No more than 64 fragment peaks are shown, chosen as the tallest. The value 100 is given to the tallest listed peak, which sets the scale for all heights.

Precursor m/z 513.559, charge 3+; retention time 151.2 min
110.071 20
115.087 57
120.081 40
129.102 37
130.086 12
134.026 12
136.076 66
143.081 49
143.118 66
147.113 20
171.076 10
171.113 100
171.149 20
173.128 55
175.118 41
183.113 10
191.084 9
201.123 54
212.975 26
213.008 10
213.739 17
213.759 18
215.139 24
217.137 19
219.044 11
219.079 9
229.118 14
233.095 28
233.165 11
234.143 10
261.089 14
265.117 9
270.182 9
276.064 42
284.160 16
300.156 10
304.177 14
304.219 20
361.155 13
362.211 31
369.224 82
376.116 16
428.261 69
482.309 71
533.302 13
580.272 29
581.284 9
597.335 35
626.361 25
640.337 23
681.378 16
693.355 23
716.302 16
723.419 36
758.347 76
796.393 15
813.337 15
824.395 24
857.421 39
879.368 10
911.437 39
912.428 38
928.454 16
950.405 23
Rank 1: AAADLM(ox)AYC(cm)EAHAK
P(correct): 0.90
Calculated monoisotopic mass: 1537.6541 Da
Cleavages seen: 5 of 13
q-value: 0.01
Neutral mass: 1537.655 Da
Stretches of unproven order: A3-M6, C9-A13
Peak identities: 110.071 is H immonium, 115.087 is a2, 129.102 is y1-H2O, 130.086 is y1-NH3, 136.076 is Y immonium, 143.081 is b2, 147.113 is y1, 201.123 is y2-NH3, 716.302 is y6, 879.368 is y7, 950.405 is y8
Probably co-isolated: LSMINTMSK (2+), giving 234.143 is y2, 580.272 is y5, 693.355 is y6, 824.395 is y7, 911.437 is y8

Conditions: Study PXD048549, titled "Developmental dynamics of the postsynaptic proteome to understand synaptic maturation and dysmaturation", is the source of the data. Species in the dataset: Callithrix jacchus and Mus musculus. Conditions of this sample: health: normal; time: adult; extract: postsynaptic density fraction. Enzyme used for proteolysis: trypsin. Spectra from Q Exactive HF-X, fragmentation method HCD.